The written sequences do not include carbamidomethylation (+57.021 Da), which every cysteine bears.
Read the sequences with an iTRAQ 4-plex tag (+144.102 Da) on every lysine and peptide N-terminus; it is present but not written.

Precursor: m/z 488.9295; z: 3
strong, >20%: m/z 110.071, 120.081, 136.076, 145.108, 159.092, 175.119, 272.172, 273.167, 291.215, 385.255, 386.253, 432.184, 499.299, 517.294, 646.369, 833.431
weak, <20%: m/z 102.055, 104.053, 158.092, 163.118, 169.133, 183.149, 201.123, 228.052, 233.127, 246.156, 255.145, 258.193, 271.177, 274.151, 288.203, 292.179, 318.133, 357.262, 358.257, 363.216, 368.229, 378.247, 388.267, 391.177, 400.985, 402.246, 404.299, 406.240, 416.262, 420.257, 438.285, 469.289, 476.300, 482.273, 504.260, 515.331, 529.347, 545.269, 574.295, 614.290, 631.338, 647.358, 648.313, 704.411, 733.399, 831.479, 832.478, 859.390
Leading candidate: QIMNTSFNPLR [secure, 99%]
PTMs: only the fixed ones; Mass error: -0.7 ppm; Share of listed intensity explained: 41%; Bonds covered: 10 of 10; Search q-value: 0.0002; Protein: Lipase maturation factor 1 (Lmf1, Q3U3R4); Order not fixed by the main ion series: none
Interpreted peaks: y1 at 175.119, y2 at 288.203, y3 at 385.255, y4 at 499.299, y5 at 646.369, y6 at 733.399, b1 at 273.167, b2 at 386.253, b3 at 517.294, b4 at 631.338, y1-NH3 at 158.092, y2-NH3 at 271.177, y3-NH3 at 368.229, y4-NH3 at 482.273, a2 at 358.257, immonium M at 104.053, immonium F at 120.081, tag ion at 145.108

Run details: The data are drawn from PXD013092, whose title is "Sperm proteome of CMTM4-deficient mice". The origin of the sample is Mus musculus. Experimental condition: material: sperm; itraq mix: Cmtm4 knockout and wild type. Cleavage enzyme: trypsin. These spectra were measured on Q Exactive.